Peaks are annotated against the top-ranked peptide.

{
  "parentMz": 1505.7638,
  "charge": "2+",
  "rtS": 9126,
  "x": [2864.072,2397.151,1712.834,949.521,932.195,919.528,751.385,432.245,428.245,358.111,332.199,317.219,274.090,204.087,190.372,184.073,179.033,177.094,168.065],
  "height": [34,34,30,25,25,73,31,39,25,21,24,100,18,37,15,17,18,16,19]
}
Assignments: 317.219 is y3 +GIK | 432.245 is y4 +D | 919.528 is y9 | 2397.151 is y22 | 751.385 is b7 | 949.521 is b9 +VV
Best match: WAITAAHVVDGYEESTLTFFGGLIDGIK - 0.60

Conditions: Organism of origin: Salmo salar. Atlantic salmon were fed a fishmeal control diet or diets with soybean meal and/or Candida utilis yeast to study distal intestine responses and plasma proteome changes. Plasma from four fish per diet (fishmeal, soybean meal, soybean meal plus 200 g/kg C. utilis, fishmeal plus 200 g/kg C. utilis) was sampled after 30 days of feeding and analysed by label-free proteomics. Sample details: material: blood plasma. Protease: trypsin. For these measurements the instrument was Q Exactive.